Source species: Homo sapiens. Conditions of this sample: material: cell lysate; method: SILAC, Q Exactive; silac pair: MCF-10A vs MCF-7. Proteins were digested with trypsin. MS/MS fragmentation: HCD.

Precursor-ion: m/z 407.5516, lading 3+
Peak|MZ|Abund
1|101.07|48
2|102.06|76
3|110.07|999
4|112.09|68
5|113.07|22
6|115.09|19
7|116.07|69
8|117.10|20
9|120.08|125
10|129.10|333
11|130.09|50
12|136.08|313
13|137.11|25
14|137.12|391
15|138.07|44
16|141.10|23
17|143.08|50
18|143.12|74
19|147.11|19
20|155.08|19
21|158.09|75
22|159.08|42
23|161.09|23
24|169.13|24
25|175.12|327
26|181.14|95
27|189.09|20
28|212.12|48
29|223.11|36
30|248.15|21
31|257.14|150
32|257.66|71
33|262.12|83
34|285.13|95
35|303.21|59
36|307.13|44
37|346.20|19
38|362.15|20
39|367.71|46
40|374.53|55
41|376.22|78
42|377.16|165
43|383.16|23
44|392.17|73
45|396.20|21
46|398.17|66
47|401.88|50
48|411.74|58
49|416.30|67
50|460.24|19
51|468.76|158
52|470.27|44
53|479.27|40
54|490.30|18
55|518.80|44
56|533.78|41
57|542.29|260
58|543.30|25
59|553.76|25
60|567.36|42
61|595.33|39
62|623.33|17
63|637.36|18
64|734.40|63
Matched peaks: 175.12 y1 | 376.22 y6 2+ | 411.74 y7 2+ | 468.76 y8 2+ | 542.29 y9 2+ | 285.13 b2 | 158.09 y1-NH3 | 637.36 y5-NH3 | 734.40 y6-NH3 | 367.71 y6-NH3 2+ | 460.24 y8-NH3 2+ | 533.78 y9-NH3 2+ | 257.14 a2 | 401.88 parent-NH3 3+ | 262.12 FN internal | 110.07 imm H | 112.09 imm R-NH3 | 120.08 imm F
Proposed peptide: HFNAPSHVRR
Certainty: firm
Other contenders: -
PTMs: none
Molecular formula: C53H81N21O13
Theoretical neutral mass: 1219.6323 Da
Precursor mass error: +0.6 ppm
Share of listed intensity explained: 49%
Cleavages seen: 5 of 9
Protein's organism: Homo sapiens
Order taken from the database: P5-R9